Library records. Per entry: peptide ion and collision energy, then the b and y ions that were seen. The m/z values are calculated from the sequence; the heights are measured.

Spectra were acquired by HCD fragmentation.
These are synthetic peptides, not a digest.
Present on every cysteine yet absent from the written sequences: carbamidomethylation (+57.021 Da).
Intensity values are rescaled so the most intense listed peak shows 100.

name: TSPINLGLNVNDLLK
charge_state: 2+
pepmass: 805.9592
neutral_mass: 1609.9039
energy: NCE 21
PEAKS
147.113 (2%) (y1) / 189.087 (1%) (b2) / 260.197 (2%) (y2) /
286.140 (1%) (b3) / 399.224 (4%) (b4) / 488.308 (1%) (y4) /
513.267 (3%) (b5) / 602.351 (3%) (y5) / 626.351 (10%) (b6) /
683.372 (1%) (b7) / 701.419 (2%) (y6) / 711.919 (100%) (y13^2) /
755.435 (2%) (y14^2) / 796.456 (3%) (b8) / 815.462 (8%) (y7) /
928.546 (4%) (y8) / 985.568 (21%) (y9) / 1098.652 (5%) (y10) /
1212.695 (6%) (y11) / 1422.832 (1%) (y13) / 1464.806 (1%) (b14)
END

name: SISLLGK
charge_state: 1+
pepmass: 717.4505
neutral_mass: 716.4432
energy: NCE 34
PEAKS
147.113 (12%) (y1) / 201.123 (65%) (b2) / 204.134 (64%) (y2) /
288.155 (89%) (b3) / 317.218 (100%) (y3) / 401.239 (61%) (b4) /
430.302 (29%) (y4) / 514.324 (14%) (b5) / 517.334 (61%) (y5) /
571.345 (5%) (b6) / 630.419 (3%) (y6)
END

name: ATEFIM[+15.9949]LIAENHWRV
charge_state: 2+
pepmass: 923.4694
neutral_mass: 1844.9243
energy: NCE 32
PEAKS
173.092 (14%) (b2) / 274.187 (12%) (y2) / 302.135 (39%) (b3) /
449.203 (34%) (b4) / 460.267 (21%) (y3) / 562.287 (10%) (b5) /
711.369 (22%) (y5) / 840.411 (30%) (y6) / 911.448 (100%) (y7) /
1024.532 (77%) (y8) / 1137.616 (47%) (y9) / 1284.652 (33%) (y10) /
1397.736 (10%) (y11)
END

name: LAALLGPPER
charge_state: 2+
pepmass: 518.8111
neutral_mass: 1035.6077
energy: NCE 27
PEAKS
175.119 (2%) (y1) / 185.128 (24%) (b2) / 256.166 (41%) (b3) /
334.690 (4%) (y6^2) / 369.250 (35%) (b4) / 391.232 (1%) (y7^2) /
426.751 (2%) (y8^2) / 482.334 (9%) (b5) / 498.267 (38%) (y4) /
539.355 (5%) (b6) / 555.289 (100%) (y5) / 668.373 (48%) (y6) /
781.457 (11%) (y7) / 852.494 (16%) (y8) / 923.531 (4%) (y9)
END

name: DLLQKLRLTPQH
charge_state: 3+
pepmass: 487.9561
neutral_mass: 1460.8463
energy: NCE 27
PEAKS
156.077 (64%) (y1) / 229.118 (36%) (b2) / 342.202 (8%) (b3) /
381.188 (12%) (y3) / 432.756 (8%) (y7^2) / 434.274 (8%) (b7^2) /
496.804 (20%) (y8^2) / 541.340 (4%) (b9^2) / 560.833 (48%) (y9^2) /
617.375 (100%) (y10^2) / 653.896 (36%) (b11^2)
END

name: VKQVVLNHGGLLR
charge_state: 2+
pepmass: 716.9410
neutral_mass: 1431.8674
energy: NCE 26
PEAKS
175.119 (22%) (y1) / 228.171 (42%) (b2) / 288.203 (6%) (y2) /
356.229 (56%) (b3) / 401.287 (1%) (y3) / 455.298 (35%) (b4) /
458.309 (6%) (y4) / 489.796 (5%) (y9^2) / 515.330 (30%) (y5) /
539.330 (10%) (y10^2) / 554.366 (26%) (b5) / 603.359 (100%) (y11^2) /
629.885 (2%) (b12^2) / 652.389 (39%) (y6) / 667.407 (69%) (y12^2) /
766.432 (67%) (y7) / 781.493 (8%) (b7) / 879.516 (95%) (y8) /
918.552 (12%) (b8) / 975.573 (3%) (b9) / 978.584 (92%) (y9) /
1077.653 (66%) (y10) / 1145.679 (3%) (b11) / 1205.711 (48%) (y11) /
1258.763 (6%) (b12)
END

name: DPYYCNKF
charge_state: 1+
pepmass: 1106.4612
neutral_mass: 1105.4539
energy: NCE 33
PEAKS
213.087 (26%) (b2) / 294.181 (23%) (y2) / 376.150 (100%) (b3) /
408.224 (18%) (y3) / 539.214 (32%) (b4) / 568.255 (47%) (y4) /
699.244 (20%) (b5) / 731.318 (30%) (y5) / 813.287 (6%) (b6) /
894.381 (6%) (y6) / 941.382 (3%) (b7) / 991.434 (39%) (y7)
END

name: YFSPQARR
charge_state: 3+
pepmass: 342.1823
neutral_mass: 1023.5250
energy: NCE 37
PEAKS
175.119 (94%) (y1) / 201.632 (2%) (y3^2) / 265.662 (8%) (y4^2) /
311.139 (2%) (b2) / 314.188 (100%) (y5^2) / 331.220 (2%) (y2) /
357.704 (66%) (y6^2) / 402.257 (12%) (y3) / 431.238 (20%) (y7^2) /
530.316 (14%) (y4) / 627.369 (15%) (y5) / 714.401 (3%) (y6)
END

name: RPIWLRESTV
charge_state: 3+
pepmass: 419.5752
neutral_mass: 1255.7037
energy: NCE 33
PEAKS
118.086 (100%) (y1) / 219.134 (12%) (y2) / 254.161 (63%) (b2) /
367.245 (77%) (b3) / 411.758 (41%) (b6^2) / 476.280 (41%) (b7^2) /
519.796 (61%) (b8^2) / 553.325 (42%) (b4) / 570.320 (41%) (b9^2) /
591.310 (20%) (y5) / 666.409 (20%) (b5) / 704.394 (31%) (y6) /
890.473 (6%) (y7)
END

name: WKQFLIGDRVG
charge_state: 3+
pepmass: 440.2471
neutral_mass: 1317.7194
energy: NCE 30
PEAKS
308.674 (3%) (y6^2) / 315.182 (4%) (b2) / 331.209 (12%) (y3) /
443.240 (4%) (b3) / 446.236 (6%) (y4) / 503.257 (100%) (y5) /
566.827 (2%) (y10^2) / 590.309 (10%) (b4) / 616.341 (54%) (y6) /
703.393 (9%) (b5) / 729.425 (3%) (y7) / 876.494 (2%) (y8)
END